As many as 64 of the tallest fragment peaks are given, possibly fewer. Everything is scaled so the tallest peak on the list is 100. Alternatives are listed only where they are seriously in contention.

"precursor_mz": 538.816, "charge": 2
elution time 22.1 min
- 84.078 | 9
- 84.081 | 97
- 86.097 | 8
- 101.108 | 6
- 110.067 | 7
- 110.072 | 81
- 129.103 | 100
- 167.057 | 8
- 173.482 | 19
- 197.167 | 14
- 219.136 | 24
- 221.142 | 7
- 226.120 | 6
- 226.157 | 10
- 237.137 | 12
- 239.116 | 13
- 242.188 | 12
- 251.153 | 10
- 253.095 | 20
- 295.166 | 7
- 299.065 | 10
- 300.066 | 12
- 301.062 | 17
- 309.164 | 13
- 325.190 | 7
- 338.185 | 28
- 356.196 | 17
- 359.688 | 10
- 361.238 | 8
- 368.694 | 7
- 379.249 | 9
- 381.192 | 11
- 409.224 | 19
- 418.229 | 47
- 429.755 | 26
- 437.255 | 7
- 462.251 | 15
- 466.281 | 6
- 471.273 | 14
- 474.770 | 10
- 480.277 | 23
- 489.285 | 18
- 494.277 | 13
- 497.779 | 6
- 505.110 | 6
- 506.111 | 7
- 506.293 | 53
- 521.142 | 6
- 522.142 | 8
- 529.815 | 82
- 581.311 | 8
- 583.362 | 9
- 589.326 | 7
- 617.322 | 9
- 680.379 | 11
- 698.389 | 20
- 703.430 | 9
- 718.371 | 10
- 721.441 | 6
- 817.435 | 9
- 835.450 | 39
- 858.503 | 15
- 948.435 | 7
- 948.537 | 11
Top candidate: KLHDKVHTV (prob. 0.99)
Calculated mass: 1075.6138 Da
Intensity explained: 63%
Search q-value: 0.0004
Protein: Propionyl-CoA carboxylase alpha chain, mitochondrial (PCCA, P05165)
Taxon: Homo sapiens
Order taken from the database: K5-V6
Identified fragments: 84.081 [immonium K-NH3], 86.097 [immonium L/I], 101.108 [a(1)], 110.072 [immonium H], 219.136 [y(2)], 237.137 [internal VH], 239.116 [internal HT], 242.188 [b(2)], 251.153 [internal LH], 253.095 [internal HD], 338.185 [y(3)-H2O], 356.196 [y(3)], 361.238 [b(3)-H2O], 379.249 [b(3)], 381.192 [internal HDK], 409.224 [y(7)-H2O 2+], 418.229 [y(7) 2+], 429.755 [b(7) 2+], 437.255 [y(4)-H2O], 466.281 [a(4)], 471.273 [b(8)-H2O 2+], 474.770 [y(8) 2+], 480.277 [b(8) 2+], 494.277 [b(4)], 529.815 [precursor-H2O 2+], 583.362 [y(5)], 680.379 [y(6)-H2O], 698.389 [y(6)], 703.430 [b(6)-H2O], 721.441 [b(6)], 817.435 [y(7)-H2O], 835.450 [y(7)], 858.503 [b(7)], 948.537 [y(8)]

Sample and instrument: This one is from Homo sapiens. Conditions of this sample: run type: fraction series; strain: SK-N-MC expressing HLA-A*02:01; material: cells; health: Ewing sarcoma; treatment: interferon gamma; dose: 100 IU/mL; time: 24 h; extract: HLA class I peptides (bb7.2 immunoprecipitation); fraction: 10. Note that the peptides were measured with no protease digestion. Mass spectrometer: Orbitrap Fusion. Fragmentation method: HCD.